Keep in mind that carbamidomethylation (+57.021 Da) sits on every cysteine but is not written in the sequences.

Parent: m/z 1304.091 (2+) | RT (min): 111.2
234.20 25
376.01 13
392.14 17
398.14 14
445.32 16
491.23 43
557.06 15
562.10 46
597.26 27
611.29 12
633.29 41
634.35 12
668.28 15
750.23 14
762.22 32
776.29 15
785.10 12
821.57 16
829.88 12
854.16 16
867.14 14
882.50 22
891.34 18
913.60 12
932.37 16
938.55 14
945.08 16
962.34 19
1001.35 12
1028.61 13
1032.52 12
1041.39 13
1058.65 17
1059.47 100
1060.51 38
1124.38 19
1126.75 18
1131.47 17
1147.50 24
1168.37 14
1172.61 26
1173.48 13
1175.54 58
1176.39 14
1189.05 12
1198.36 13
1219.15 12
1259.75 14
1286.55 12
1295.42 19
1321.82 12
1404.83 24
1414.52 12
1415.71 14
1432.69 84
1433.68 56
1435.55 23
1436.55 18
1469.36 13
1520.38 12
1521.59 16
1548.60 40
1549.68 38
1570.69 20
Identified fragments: y2 at 234.20, b3 at 376.01, b4 at 491.23, b5 at 562.10, y5 at 597.26, b6 at 633.29, b6 isotope at 634.35, y6 at 668.28, b7 at 762.22, b8 at 891.34, y8 at 962.34, y9-H2O at 1041.39, y9 at 1059.47, y9 isotope at 1060.51, a10 at 1147.50, y10 at 1172.61, y10 isotope at 1173.48, b10 at 1175.54, b10 isotope at 1176.39, y12-NH3 at 1415.71, y12 at 1432.69, y12 isotope at 1433.68, b12 at 1435.55, b12 isotope at 1436.55, b13 at 1548.60, b13 isotope at 1549.68
Call: [+27.9949]-AFEDAAEEFHPYIPFFATFDSK - 90%
Modifications: formylation on the N-terminus; Formula: C125H163N25O37; Matched intensity: 60%; Backbone bonds with an ion: 13 of 21; Protein match: Calsequestrin-1 (CASQ1, P31415); Protein's organism: Homo sapiens; Observed mass: 2606.167 Da; Order not shown by the fragments: A1-E3, F9-H10, P11-Y12, T18-D20, S21-K22

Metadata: The sample was sourced from Homo sapiens. Proteins were cut into peptides with trypsin. Fragmentation: HCD; instrument: Orbitrap Fusion Lumos. Expect fragment mass errors of up to 0.5 m/z.